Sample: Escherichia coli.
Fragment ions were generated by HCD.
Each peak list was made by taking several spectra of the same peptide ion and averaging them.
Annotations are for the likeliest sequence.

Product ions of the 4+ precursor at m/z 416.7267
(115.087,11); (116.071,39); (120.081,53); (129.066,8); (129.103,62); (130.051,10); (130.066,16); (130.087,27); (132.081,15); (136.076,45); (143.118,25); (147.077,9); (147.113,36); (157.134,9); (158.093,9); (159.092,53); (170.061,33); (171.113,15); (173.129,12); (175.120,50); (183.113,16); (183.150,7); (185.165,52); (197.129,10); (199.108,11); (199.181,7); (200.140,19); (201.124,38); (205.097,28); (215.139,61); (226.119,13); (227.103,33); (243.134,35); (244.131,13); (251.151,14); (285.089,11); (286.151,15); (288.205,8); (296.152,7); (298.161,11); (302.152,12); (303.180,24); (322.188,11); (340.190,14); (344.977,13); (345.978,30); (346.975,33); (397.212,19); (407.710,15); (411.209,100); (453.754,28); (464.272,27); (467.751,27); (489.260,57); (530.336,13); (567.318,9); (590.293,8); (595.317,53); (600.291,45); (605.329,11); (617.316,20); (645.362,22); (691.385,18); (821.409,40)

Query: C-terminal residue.
Arginine [R].

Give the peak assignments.
411.209 = b7^2+, 489.260 = y3, 159.092 = immonium W, 595.317 = b5, 120.081 = b2-17^2+, 175.120 = y1, 600.291 = y4-17, 821.409 = b7, 464.272 = b4, 467.751 = b8^2+, 303.180 = y2, 617.316 = y4, 286.151 = y2-17, 340.190 = internal PEI, 199.108 = b5^3+, 298.161 = b5^2+, 567.318 = a5, 158.093 = y1-17

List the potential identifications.
VRAHMPEILQWQR
Reliability: 99%
Alternative assignments: n/a

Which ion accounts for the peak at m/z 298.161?
At m/z 298.161 the ion is b5^2+, which denotes the first 5 residues (VRAHM), charge 2+.

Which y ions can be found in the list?
y1, y2, y3 and y4.